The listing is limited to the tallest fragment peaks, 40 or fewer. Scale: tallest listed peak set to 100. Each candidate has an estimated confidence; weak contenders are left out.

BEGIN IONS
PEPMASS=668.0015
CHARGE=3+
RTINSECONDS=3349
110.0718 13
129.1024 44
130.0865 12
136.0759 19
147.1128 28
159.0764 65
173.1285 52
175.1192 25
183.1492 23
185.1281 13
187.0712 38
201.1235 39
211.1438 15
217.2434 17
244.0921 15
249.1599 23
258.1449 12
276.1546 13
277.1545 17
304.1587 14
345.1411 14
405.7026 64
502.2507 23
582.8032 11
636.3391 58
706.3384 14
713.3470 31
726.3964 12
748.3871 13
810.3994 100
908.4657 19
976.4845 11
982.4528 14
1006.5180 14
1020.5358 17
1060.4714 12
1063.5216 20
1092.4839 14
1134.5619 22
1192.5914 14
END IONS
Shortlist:
1. DAGTLN[Deamidated]HGSKPLPPNPEEK - probable
Modified residues: deamidation on N6; Molecular formula: C86H136N24O31; Matched intensity: 58%; Cleavages seen: 9 of 18; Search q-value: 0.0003; Protein match: Serine/threonine-protein kinase PAK 1 (PAK1, Q13153); Position in protein: 30-48; Taxon: Homo sapiens; Observed mass: 2000.983 Da
Marked peaks:
110.0718  Imm-H
129.1024  y1-H2O
130.0865  y1-NH3
147.1128  y1
159.0764  a2
183.1492  int(PL-CO)
187.0712  b2
211.1438  int(PL)
244.0921  b3
258.1449  y2-H2O
276.1546  y2
345.1411  b4
405.7026  y7++
502.2507  y4
713.3470  y6
810.3994  y7
908.4657  y17++
982.4528  b10
1020.5358  y9
1192.5914  b12

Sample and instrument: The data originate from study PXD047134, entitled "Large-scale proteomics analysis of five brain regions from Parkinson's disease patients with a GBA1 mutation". Sample: Homo sapiens. Conditions of this sample: material: brain tissue; clinical group: idiopathic Parkinson's disease. Cleavage enzyme: trypsin. Precursors were fragmented using HCD; instrument: Q Exactive HF.